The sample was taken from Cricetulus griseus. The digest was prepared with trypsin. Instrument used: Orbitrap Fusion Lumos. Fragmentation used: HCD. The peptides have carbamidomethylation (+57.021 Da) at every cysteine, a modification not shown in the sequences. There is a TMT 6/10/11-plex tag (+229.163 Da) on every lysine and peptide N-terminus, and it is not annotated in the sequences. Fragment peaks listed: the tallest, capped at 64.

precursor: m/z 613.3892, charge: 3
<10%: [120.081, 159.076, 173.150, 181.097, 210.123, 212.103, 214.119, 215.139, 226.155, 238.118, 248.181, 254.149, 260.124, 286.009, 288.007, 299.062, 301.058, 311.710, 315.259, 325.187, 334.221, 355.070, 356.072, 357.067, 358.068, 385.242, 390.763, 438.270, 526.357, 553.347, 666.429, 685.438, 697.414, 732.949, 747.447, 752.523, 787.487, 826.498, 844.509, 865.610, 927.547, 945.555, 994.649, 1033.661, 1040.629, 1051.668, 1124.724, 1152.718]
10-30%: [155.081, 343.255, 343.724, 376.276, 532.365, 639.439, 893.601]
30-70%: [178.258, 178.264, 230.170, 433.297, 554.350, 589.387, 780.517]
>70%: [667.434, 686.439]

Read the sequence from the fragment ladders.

The precursor, m/z 613.3892 with charge state 3+, has neutral mass 1837.146 Da.

y fragments, read from the C-terminus, starting with one water and one proton (19.018):
y1 376.276: +357.258 = K(+229.16)
y2 433.297: +57.021 = G
y3 532.365: +99.068 = V
y4 589.387: +57.022 = G
y5 686.439: +97.052 = P
y6 787.487: +101.048 = T
y7 844.509: +57.022 = G
y8 945.555: +101.046 = T
Remaining mass between the last y ion and MH+: 892.60 = a gap, left open

Take a proton (1.007) as the start and read the b series from the N-terminus:
b1 343.255: +342.248 = L/I with the terminal +229.16
b3 554.350: +211.095 = a gap that fits N + P (order open)
b4 667.434: +113.084 = L/I
b5 780.517: +113.083 = L/I
b6 893.601: +113.084 = L/I
b7 994.649: +101.048 = T
b8 1051.668: +57.019 = G
b9 1152.718: +101.050 = T

These steps get as far as L{211.095}LLLTGTPGVGK, leaving the gaps open. Any L could be I.

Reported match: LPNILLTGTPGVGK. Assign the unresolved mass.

211.095 = PN (calculated 211.096)
The whole peptide comes to 1837.144 Da, against 1837.146 measured.

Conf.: very strong
Peak annotations: 155.081 internal-PG; 159.076 internal-TG; 212.103 internal-PN; 214.119 internal-GVG; 215.139 internal-LT; 230.170 intact tag; 254.149 internal-PGV; 260.124 internal-TGT; 315.259 a1; 325.187 internal-PNI; 343.255 b1; 343.724 y5^2; 376.276 y1; 385.242 y6-H2O^2; 433.297 y2; 438.270 internal-PNIL; 526.357 a3; 532.365 y3; 554.350 b3; 589.387 y4; 639.439 a4; 667.434 b4; 686.439 y5; 752.523 a5; 780.517 b5; 787.487 y6; 826.498 y7-H2O; 844.509 y7; 865.610 a6; 893.601 b6; 927.547 y8-H2O; 945.555 y8; 994.649 b7; 1033.661 b8-H2O; 1040.629 y9-H2O; 1051.668 b8; 1124.724 a9; 1152.718 b9